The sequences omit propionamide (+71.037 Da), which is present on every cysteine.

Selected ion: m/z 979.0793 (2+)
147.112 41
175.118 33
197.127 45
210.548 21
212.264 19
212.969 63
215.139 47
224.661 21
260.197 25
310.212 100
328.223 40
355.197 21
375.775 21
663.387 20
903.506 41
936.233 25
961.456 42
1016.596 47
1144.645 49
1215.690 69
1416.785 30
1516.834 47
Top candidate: ITLITSLAQLTDNLTVLK (confidence 99%)
Modified residues: none; Chemical formula: C88H157N21O28; Monoisotopic mass: 1956.1507 Da; Precursor mass error: -3.4 ppm; Explained intensity: 63%; Bonds covered: 9 of 17; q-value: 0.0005; Organism: Bos taurus; Measured neutral mass: 1956.144 Da; Order taken from the database: I1-T2, T5-L7, T11-V16
Peak identities:
147.112 41 y1
175.118 33 unknown
197.127 45 b2-H2O
210.548 21 unknown
212.264 19 unknown
212.969 63 unknown
215.139 47 b2
224.661 21 unknown
260.197 25 y2
310.212 100 b3-H2O
328.223 40 b3
355.197 21 unknown
375.775 21 unknown
663.387 20 unknown
903.506 41 y8
936.233 25 unknown
961.456 42 unknown
1016.596 47 y9
1144.645 49 y10
1215.690 69 y11
1416.785 30 unknown
1516.834 47 y14

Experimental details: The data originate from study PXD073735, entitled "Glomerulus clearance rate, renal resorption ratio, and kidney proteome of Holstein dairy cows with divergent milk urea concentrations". This one is from Bos taurus. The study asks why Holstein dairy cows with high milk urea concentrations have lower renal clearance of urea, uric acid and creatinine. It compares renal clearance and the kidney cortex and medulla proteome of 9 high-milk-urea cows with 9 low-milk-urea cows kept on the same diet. The peptides result from digestion with trypsin. What were the spectra measured on? Q Exactive HF.